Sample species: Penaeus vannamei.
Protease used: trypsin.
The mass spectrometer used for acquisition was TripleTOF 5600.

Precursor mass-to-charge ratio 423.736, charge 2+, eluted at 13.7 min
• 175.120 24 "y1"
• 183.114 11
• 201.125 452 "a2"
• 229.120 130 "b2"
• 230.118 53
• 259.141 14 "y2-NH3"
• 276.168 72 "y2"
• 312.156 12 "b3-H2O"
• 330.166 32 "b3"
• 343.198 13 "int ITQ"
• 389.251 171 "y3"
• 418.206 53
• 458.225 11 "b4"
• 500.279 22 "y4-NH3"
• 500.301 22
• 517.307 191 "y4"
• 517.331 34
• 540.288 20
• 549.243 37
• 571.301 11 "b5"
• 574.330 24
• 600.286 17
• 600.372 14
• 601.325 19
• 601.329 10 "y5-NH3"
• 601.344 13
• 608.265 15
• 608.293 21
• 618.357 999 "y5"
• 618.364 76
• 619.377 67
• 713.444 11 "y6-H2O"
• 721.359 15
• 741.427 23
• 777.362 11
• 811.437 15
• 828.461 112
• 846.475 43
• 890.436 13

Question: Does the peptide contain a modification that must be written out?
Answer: None to report.

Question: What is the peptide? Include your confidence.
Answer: DITQLTR
Estimated confidence: near certain
Competing matches: -

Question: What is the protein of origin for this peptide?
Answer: Plexin-A4 (C7M84_004198, A0A3R7QT60), residues 219 to 225; number of other genes with the same peptide: 2.

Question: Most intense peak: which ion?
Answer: The ion y5 gives the peak at m/z 618.357; it corresponds to the last 5 residues (TQLTR), charge 1+.